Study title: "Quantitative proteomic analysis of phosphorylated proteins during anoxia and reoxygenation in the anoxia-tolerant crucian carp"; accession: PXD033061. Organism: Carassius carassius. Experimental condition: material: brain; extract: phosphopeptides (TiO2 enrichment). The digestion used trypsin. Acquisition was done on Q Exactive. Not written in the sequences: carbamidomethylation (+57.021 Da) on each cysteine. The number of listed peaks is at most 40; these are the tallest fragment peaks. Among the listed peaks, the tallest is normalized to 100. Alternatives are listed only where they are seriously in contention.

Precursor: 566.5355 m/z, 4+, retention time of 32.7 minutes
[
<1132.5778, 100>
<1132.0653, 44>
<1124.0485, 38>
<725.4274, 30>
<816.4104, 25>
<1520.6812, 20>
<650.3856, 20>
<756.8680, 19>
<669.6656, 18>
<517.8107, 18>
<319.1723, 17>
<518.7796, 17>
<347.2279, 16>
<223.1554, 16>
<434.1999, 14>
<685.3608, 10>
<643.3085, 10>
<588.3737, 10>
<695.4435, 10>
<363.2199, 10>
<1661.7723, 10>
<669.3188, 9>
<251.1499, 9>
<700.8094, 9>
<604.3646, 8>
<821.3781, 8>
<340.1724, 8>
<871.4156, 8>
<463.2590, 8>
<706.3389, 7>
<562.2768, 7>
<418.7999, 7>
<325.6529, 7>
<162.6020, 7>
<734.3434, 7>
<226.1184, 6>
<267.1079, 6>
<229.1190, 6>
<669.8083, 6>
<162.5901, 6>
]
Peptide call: KEHKVELDDDEAEHQLSLK - 90%
Theoretical neutral mass: 2262.1128 Da
Precursor error: +0.0 ppm
Share of listed intensity explained: 34%
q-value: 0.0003
Residues the ladder does not order: K1-V5, L7-E11, A12-E13, Q15-L16, S17-L18
Identified fragments: 347.2279 [y3] | 363.2199 [y6 2+] | 463.2590 [y8 2+] | 518.7796 [y9-H2O 2+] | 562.2768 [precursor-NH3 4+] | 588.3737 [y5] | 604.3646 [b5-H2O] | 669.8083 [b11 2+] | 706.3389 [b18 3+] | 725.4274 [y6] | 756.8680 [y13 2+] | 821.3781 [y14 2+] | 1132.0653 [precursor 2+] | 1520.6812 [b13-H2O]